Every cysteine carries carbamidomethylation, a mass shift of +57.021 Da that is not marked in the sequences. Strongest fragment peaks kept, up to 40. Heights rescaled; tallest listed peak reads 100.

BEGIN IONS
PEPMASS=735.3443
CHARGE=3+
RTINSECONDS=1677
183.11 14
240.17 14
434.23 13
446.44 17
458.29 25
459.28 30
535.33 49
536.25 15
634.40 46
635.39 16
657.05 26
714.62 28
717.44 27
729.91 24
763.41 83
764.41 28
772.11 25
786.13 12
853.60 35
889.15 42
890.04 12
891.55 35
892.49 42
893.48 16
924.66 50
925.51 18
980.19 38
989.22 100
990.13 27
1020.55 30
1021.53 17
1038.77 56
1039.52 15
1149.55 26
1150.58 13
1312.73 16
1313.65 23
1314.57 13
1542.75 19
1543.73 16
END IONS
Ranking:
  KVEAAYDDYEEKEVTMAGR (99%)
Modified residues: none
Formula: C94H146N24O35S
Calculated monoisotopic mass: 2203.0103 Da
Precursor mass error: +0.3 ppm
Share of listed intensity explained: 82%
Cleavages seen: 15 of 18
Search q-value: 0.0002
Fragment ions:
434.23,y4
535.33,y5 +T
634.40,y6 +V
763.41,y7 +E
891.55,y8 +K
446.44,y8^2
1020.55,y9 +E
1149.55,y10 +E
1312.73,y11 +Y
657.05,y11^2
714.62,y12^2 +D
1542.75,y13 +D
772.11,y13^2
853.60,y14^2 +Y
889.15,y15^2 +A
924.66,y16^2 +A
989.22,y17^2 +E
1038.77,y18^2 +V
892.49,b8
1313.65,b11 +YEE
786.13,b13^2 +KE
980.19,y17-18^2
536.25,y5 isotope
635.39,y6 isotope
764.41,y7 isotope
893.48,b8 isotope
1021.53,y9 isotope
1150.58,y10 isotope
1314.57,b11 isotope
1543.73,y13 isotope

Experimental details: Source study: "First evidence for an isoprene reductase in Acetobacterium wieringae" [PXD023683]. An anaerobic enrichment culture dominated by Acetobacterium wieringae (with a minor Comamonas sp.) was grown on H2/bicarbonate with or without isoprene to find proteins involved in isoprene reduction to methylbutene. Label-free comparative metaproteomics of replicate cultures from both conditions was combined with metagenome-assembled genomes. Sample details: organism: enrichment culture (Acetobacterium wieringae and Comamonas sp.); material: cells; medium: H2/bicarbonate minimal medium; treatment: isoprene; time: 10 days. Proteins were cut into peptides with trypsin. Peptides were fragmented with HCD and the spectra were recorded on Orbitrap Fusion Lumos. Fragments were measured at unit resolution, so match them within 0.5 m/z.